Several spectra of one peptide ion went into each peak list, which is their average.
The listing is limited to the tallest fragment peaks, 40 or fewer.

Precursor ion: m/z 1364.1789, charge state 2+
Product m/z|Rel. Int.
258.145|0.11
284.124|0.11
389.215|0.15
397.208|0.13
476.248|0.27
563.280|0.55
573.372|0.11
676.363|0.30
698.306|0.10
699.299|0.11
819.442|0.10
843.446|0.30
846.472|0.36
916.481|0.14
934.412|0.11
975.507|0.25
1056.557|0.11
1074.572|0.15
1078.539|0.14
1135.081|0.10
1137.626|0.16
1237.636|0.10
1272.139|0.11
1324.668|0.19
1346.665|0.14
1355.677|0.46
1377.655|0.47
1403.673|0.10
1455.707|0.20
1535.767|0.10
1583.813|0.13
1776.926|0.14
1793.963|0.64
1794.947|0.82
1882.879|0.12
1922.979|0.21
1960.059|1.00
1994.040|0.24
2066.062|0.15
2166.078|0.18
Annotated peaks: 389.215 (y3 +NQK), 476.248 (y4 +S), 563.280 (y5 +S), 676.363 (y6 +L), 846.472 (y8 +GL), 975.507 (y9 +E), 1074.572 (y10 +V), 1237.636 (y11 +Y), 1324.668 (y12 +S), 1455.707 (y13 +M), 1583.813 (y14 +K), 1793.963 (y16 +PL), 1922.979 (y17 +E), 1994.040 (y18 +A), 2166.078 (y20 +TA), 934.412 (b10), 1403.673 (b14), 258.145 (y2-NH3), 1056.557 (y10-H2O), 1776.926 (y16-NH3), 1355.677 (p-NH3++), 1794.947 (y16 M+1)
Top hit: ANSSTTTAAEPLKMSYVEGLLSSNQK
Est. probability: 99%
Modifications: none; Monoisotopic mass: 2726.3433 Da; Matched intensity: 62%; Protein's organism: Escherichia coli

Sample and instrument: Derived from Escherichia coli. How were the ions fragmented? By HCD.